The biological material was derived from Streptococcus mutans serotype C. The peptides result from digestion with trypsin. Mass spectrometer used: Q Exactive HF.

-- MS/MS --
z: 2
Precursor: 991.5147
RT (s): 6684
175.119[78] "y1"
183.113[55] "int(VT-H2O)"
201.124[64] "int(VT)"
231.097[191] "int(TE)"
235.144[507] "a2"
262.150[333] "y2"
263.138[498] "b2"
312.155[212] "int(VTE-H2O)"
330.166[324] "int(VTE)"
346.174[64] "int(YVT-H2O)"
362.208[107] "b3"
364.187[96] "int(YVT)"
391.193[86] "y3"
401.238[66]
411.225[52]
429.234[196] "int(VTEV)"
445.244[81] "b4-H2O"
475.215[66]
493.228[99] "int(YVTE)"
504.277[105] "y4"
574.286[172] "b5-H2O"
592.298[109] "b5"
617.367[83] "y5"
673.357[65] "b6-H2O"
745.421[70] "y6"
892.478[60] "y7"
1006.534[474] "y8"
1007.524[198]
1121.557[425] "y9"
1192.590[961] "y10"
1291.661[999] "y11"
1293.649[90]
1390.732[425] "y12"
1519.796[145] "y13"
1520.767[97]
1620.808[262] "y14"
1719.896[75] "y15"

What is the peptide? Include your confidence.
VYVTEVVADNFQILESR - firm

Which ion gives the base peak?
The ion observed at m/z 1291.661 is y11. It represents the last 11 residues (VADNFQILESR), charge 1+.

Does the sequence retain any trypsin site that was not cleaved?
The peptide contains none.

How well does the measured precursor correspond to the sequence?
Calc. m/z 991.5151, error -0.4 ppm.

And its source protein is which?
Single-stranded DNA-binding protein (ssb, Q8DSD8), residues 90 to 106.